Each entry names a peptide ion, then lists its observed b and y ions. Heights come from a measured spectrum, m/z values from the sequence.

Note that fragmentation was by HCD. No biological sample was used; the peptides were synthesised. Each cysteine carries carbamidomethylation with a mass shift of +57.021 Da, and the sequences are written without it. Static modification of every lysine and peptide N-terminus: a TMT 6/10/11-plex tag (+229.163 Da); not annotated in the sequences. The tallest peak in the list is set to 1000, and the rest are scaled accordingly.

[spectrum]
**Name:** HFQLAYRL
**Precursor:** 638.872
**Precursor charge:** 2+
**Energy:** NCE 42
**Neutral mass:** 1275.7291
peak_mz | Abundance | annotation
---: | ---: | ---:
132.102 | 60 | y1
288.203 | 145 | y2
367.229 | 1000 | b1
378.224 | 398 | b4^2+
413.742 | 120 | b5^2+
451.266 | 84 | y3
514.298 | 566 | b2
522.303 | 253 | y4
573.325 | 145 | b7^2+
635.388 | 132 | y5
642.356 | 939 | b3
755.440 | 422 | b4
763.446 | 193 | y6
826.477 | 410 | b5
910.515 | 482 | y7

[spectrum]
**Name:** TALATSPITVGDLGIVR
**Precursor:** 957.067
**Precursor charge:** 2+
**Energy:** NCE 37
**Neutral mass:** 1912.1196
peak_mz | Abundance | annotation
---: | ---: | ---:
175.119 | 280 | y1
274.187 | 40 | y2
331.218 | 320 | b1
387.271 | 10 | y3
402.255 | 560 | b2
444.293 | 60 | y4
515.339 | 530 | b3
557.377 | 1000 | y5
586.376 | 420 | b4
672.404 | 30 | y6
687.424 | 280 | b5
729.425 | 80 | y7
756.443 | 140 | y15^2+
774.456 | 310 | b6
828.494 | 50 | y8
929.541 | 80 | y9
984.593 | 90 | b8
1042.625 | 30 | y10
1085.640 | 50 | b9
1139.678 | 290 | y11
1184.709 | 30 | b10
1226.710 | 160 | y12
1241.730 | 10 | b11
1327.758 | 200 | y13
1356.757 | 80 | b12
1398.795 | 200 | y14
1511.879 | 100 | y15
1526.863 | 20 | b14
1582.916 | 90 | y16
1639.947 | 20 | b15

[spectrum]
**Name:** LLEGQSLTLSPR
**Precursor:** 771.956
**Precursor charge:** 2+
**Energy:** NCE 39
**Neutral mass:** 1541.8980
peak_mz | Abundance | annotation
---: | ---: | ---:
175.119 | 250 | y1
272.172 | 320 | y2
343.254 | 1000 | b1
359.204 | 180 | y3
456.338 | 460 | b2
472.288 | 110 | y4
573.336 | 90 | y5
585.381 | 450 | b3
642.402 | 150 | b4
686.420 | 100 | y6
770.461 | 310 | b5
773.452 | 140 | y7
857.493 | 380 | b6
901.510 | 70 | y8
958.532 | 520 | y9
970.577 | 180 | b7
1071.625 | 220 | b8
1087.574 | 390 | y10
1184.709 | 80 | b9
1200.658 | 570 | y11
1271.741 | 90 | b10

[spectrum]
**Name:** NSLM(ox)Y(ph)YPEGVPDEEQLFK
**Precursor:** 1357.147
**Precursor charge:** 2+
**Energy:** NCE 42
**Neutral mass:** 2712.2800
peak_mz | Abundance | annotation
---: | ---: | ---:
344.213 | 760 | b1
376.276 | 990 | y1
431.245 | 1000 | b2
523.344 | 730 | y2
544.329 | 880 | b3
636.428 | 340 | y3
691.365 | 250 | b4
764.487 | 210 | y4
893.529 | 110 | y5
934.394 | 100 | b5
1022.572 | 250 | y6
1097.458 | 70 | b6
1234.652 | 550 | y8
1390.742 | 50 | y10
1616.837 | 70 | y12

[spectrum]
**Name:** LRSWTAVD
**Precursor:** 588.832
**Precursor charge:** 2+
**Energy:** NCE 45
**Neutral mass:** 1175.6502
peak_mz | Abundance | annotation
---: | ---: | ---:
134.045 | 100 | y1
233.113 | 350 | y2
343.254 | 530 | b1
386.737 | 170 | b4^2+
437.261 | 1000 | b5^2+
472.779 | 410 | b6^2+
499.355 | 160 | b2
586.387 | 110 | b3
873.514 | 310 | b5
944.552 | 150 | b6

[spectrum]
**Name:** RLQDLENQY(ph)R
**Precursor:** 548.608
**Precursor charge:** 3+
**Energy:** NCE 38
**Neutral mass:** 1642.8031
peak_mz | Abundance | annotation
---: | ---: | ---:
175.119 | 420 | y1
193.639 | 80 | b1^2+
314.211 | 80 | b3^2+
371.724 | 1000 | b4^2+
386.271 | 20 | b1
418.149 | 170 | y2
428.266 | 140 | b5^2+
492.787 | 210 | b6^2+
499.355 | 70 | b2
546.207 | 130 | y3
549.809 | 210 | b7^2+
613.838 | 200 | b8^2+
660.250 | 290 | y4
742.441 | 50 | b4
789.293 | 90 | y5
902.377 | 200 | y6

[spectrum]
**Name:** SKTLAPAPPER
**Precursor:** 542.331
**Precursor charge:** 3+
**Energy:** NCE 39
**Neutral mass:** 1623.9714
peak_mz | Abundance | annotation
---: | ---: | ---:
175.119 | 1000 | y1
249.637 | 110 | y4^2+
317.202 | 50 | b1
333.682 | 50 | y6^2+
337.734 | 80 | b2^2+
388.258 | 330 | b3^2+
401.214 | 90 | y3
444.800 | 700 | b4^2+
480.318 | 1000 | b5^2+
498.267 | 430 | y4
528.845 | 120 | b6^2+
564.363 | 770 | b7^2+
569.304 | 90 | y5
612.889 | 40 | b8^2+
654.896 | 60 | y10^2+
666.357 | 650 | y6
725.937 | 100 | b10^2+
737.394 | 240 | y7
775.508 | 80 | b3
850.478 | 40 | y8
888.592 | 60 | b4
951.526 | 50 | y9
959.629 | 100 | b5
1127.719 | 40 | b7

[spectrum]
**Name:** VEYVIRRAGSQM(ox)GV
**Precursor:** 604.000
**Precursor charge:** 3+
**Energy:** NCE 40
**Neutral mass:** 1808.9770
peak_mz | Abundance | annotation
---: | ---: | ---:
118.086 | 483 | y1
175.108 | 767 | y2
322.143 | 117 | y3
329.239 | 317 | b1
458.281 | 1000 | b2
495.303 | 133 | b6^2+
573.353 | 133 | b7^2+
595.327 | 200 | y11^2+
621.345 | 917 | b3
637.383 | 100 | b9^2+
676.859 | 67 | y12^2+
680.899 | 783 | b10^2+
720.413 | 583 | b4
744.928 | 233 | b11^2+
833.497 | 167 | b5

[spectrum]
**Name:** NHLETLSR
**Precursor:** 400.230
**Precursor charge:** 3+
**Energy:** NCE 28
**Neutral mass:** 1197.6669
peak_mz | Abundance | annotation
---: | ---: | ---:
175.119 | 90 | y1
241.140 | 510 | b2^2+
262.151 | 90 | y2
297.682 | 190 | b3^2+
344.213 | 280 | b1
359.708 | 20 | y6^2+
362.203 | 250 | b4^2+
375.235 | 130 | y3
412.727 | 60 | b5^2+
428.238 | 20 | y7^2+
476.283 | 560 | y4
481.272 | 1000 | b2
594.356 | 20 | b3
605.325 | 550 | y5
718.409 | 80 | y6

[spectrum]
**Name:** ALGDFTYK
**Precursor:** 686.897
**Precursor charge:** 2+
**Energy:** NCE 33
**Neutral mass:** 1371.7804
peak_mz | Abundance | annotation
---: | ---: | ---:
301.207 | 760 | b1
376.276 | 440 | y1
414.291 | 410 | b2
471.313 | 120 | b3
539.339 | 270 | y2
586.340 | 1000 | b4
640.387 | 220 | y3
733.408 | 160 | b5
787.455 | 580 | y4
834.456 | 140 | b6
902.482 | 70 | y5
959.504 | 270 | y6
997.519 | 80 | b7
1072.588 | 220 | y7

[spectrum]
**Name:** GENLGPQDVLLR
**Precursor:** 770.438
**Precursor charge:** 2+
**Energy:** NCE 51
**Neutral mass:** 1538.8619
peak_mz | Abundance | annotation
---: | ---: | ---:
175.119 | 790 | y1
287.192 | 290 | b1
288.203 | 110 | y2
401.287 | 70 | y3
416.234 | 460 | b2
500.355 | 310 | y4
530.277 | 1000 | b3
643.361 | 290 | b4
700.383 | 510 | b5
840.494 | 20 | y7
897.515 | 40 | y8
925.494 | 20 | b7
1040.521 | 100 | b8
1124.642 | 10 | y10

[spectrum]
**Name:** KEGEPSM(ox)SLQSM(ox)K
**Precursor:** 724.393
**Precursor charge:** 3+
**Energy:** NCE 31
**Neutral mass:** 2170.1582
peak_mz | Abundance | annotation
---: | ---: | ---:
358.739 | 250 | b2^2+
376.276 | 250 | y1
451.771 | 1000 | b4^2+
500.297 | 125 | b5^2+
523.311 | 250 | y2
543.813 | 250 | b6^2+
610.343 | 750 | y3
617.331 | 375 | b7^2+
635.323 | 250 | y9^2+
660.847 | 500 | b8^2+
717.389 | 750 | b9^2+
738.402 | 625 | y4
781.418 | 750 | b10^2+
824.934 | 250 | b11^2+
851.486 | 125 | y5
902.535 | 500 | b4
938.518 | 250 | y6
1269.638 | 125 | y9